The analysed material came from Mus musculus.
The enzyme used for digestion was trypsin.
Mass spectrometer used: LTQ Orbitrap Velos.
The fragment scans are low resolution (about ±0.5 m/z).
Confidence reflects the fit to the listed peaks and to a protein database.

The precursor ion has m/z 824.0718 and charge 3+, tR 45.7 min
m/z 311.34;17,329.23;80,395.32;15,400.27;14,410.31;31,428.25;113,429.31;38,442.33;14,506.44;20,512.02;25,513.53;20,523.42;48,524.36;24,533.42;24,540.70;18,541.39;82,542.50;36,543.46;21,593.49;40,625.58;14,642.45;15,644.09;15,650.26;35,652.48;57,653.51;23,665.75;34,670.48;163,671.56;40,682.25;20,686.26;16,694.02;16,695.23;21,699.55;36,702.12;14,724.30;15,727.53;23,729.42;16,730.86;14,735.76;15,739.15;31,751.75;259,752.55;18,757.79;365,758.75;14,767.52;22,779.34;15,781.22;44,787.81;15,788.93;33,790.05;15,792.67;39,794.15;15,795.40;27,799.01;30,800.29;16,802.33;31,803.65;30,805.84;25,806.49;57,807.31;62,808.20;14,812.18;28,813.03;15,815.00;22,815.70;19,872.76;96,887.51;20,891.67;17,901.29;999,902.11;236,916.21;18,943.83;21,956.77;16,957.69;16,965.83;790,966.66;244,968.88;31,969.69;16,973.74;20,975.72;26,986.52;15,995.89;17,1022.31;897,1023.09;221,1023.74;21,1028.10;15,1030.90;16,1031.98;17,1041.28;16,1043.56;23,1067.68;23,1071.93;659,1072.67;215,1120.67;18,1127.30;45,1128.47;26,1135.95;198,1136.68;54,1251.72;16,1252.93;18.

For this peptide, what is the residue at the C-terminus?
Arginine, written R.

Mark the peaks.
m/z 792.67: y(12)++
m/z 872.76: y(13)++
m/z 901.29: y(14)++
m/z 965.83: y(15)++
m/z 1022.31: y(16)++
m/z 1071.93: y(17)++
m/z 1135.95: y(18)++
m/z 757.79: y(18)+++
m/z 329.23: b(3)
m/z 428.25: b(4)
m/z 541.39: b(5)
m/z 670.48: b(6)
m/z 727.53: b(7)
m/z 533.42: y(4)-H2O
m/z 410.31: b(4)-H2O
m/z 523.42: b(5)-H2O
m/z 652.48: b(6)-H2O
m/z 751.75: y(18)-H2O+++ or y(18)-NH3+++
m/z 429.31: b(4) isotope
m/z 542.50: b(5) isotope
m/z 653.51: b(6)-H2O isotope
m/z 671.56: b(6) isotope

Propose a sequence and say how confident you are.
SLQVLEGC(cam)WVLYEMPNYRGR (firm)